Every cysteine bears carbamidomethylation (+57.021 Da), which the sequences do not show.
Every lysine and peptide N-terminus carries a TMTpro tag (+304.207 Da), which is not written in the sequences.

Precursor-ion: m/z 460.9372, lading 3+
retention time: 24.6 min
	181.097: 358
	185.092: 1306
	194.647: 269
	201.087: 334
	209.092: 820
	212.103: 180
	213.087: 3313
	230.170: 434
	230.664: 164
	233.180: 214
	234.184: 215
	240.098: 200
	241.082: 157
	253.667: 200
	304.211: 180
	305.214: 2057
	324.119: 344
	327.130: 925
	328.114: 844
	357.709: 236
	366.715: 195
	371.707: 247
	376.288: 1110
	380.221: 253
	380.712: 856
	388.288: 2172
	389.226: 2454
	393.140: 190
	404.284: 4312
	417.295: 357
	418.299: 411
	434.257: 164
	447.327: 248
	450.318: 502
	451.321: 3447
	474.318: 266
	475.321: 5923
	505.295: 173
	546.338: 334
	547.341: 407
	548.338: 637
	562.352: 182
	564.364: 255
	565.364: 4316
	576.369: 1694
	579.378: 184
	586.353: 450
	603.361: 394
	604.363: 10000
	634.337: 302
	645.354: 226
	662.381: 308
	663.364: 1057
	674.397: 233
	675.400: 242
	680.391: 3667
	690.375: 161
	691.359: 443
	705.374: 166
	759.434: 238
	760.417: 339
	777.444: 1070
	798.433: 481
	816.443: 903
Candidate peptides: {"VAEPDNK": "99%"}
Theoretical neutral mass: 1379.7906 Da
Explained intensity: 80%
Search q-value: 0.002
Observed mass: 1379.790 Da
Residues whose order the peaks leave open: none
Marked peaks: y1+ at 451.321 | y2+ at 565.364 | y3+ at 680.391 | y4+ at 777.444 | y4++ at 389.226 | b1+ at 404.284 | b2+ at 475.321 | b3+ at 604.363 | b5+ at 816.443 | y2-NH3+ at 548.338 | y3-H2O+ at 662.381 | y3-NH3+ at 663.364 | y4-H2O+ at 759.434 | y4-NH3+ at 760.417 | y4-H2O++ at 380.221 | y4-NH3++ at 380.712 | b3-H2O+ at 586.353 | b5-H2O+ at 798.433 | a1+ at 376.288 | a2+ at 447.327 | a3+ at 576.369 | int PD-CO at 185.092 | int AE at 201.087 | int PD at 213.087 | int PDN at 327.130 | intact tag at 305.214

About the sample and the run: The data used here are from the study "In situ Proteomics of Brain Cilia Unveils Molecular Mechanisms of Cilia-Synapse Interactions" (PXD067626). Source species: Mus musculus. Recorded for this sample: extract: streptavidin-enriched biotinylated proteins; fraction: fraction 3. The peptides result from digestion with trypsin. Tandem mass spectra were obtained by HCD.